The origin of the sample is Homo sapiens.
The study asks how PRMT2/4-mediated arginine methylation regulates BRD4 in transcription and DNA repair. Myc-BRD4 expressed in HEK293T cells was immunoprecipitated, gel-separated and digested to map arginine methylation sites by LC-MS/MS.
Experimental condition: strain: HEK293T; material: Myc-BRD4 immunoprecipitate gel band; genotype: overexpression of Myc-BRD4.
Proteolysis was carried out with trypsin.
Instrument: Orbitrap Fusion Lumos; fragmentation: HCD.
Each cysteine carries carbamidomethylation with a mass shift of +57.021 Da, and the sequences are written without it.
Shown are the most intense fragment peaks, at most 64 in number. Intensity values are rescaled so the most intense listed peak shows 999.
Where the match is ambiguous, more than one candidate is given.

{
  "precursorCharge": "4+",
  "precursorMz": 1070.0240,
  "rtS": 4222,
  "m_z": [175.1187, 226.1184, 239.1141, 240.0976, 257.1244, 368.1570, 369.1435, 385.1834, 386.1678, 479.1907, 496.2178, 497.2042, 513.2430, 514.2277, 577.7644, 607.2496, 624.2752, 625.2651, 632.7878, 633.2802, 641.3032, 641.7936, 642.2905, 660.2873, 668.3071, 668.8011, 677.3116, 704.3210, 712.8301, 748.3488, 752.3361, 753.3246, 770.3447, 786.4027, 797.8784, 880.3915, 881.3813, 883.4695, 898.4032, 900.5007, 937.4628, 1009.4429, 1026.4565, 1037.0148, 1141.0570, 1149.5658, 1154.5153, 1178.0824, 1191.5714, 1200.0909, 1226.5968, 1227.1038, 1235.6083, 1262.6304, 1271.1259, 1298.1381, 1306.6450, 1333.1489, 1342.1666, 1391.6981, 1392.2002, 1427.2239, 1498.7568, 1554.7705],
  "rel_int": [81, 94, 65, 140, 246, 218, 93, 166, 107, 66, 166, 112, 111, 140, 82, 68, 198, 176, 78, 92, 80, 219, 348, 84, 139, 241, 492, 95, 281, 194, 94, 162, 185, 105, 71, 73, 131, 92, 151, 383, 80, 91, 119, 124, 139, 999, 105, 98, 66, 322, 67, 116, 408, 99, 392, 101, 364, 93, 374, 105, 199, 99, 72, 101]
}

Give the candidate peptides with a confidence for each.
* QEQQQQQQQQAAAVAAAATPQAQSSQPQSMLDQQRELAR, 0.95

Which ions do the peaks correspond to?
* 175.1187 = y1
* 900.5007 = y7
* 786.4027 = y13++
* 937.4628 = y16++
* 1037.0148 = y18++
* 1149.5658 = y20++
* 1200.0909 = y21++
* 1235.6083 = y22++
* 1271.1259 = y23++
* 1306.6450 = y24++
* 1342.1666 = y25++
* 1391.6981 = y26++
* 1427.2239 = y27++
* 386.1678 = b3
* 514.2277 = b4
* 642.2905 = b5
* 770.3447 = b6
* 898.4032 = b7
* 1026.4565 = b8
* 1154.5153 = b9
* 883.4695 = y7-NH3
* 1554.7705 = y13-NH3
* 1141.0570 = y20-NH3++
* 1191.5714 = y21-NH3++
* 1226.5968 = y22-H2O++
* 1227.1038 = y22-NH3++
* 1298.1381 = y24-NH3++
* 1333.1489 = y25-H2O++
* 240.0976 = b2-H2O
* 368.1570 = b3-H2O
* 369.1435 = b3-NH3
* 496.2178 = b4-H2O
* 497.2042 = b4-NH3
* 624.2752 = b5-H2O
* 625.2651 = b5-NH3
* 752.3361 = b6-H2O
* 753.3246 = b6-NH3
* 880.3915 = b7-H2O
* 881.3813 = b7-NH3
* 1009.4429 = b8-NH3
* 226.1184 = internal PQ
* 257.1244 = internal QQ
* 385.1834 = internal QQQ
* 513.2430 = internal QQQQ
* 1392.2002 = y26++ iso1

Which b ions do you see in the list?
b3, b4, b5, b6, b7, b8 and b9.

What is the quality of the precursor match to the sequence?
m/z (calc) = 1070.0233; error = +0.7 ppm.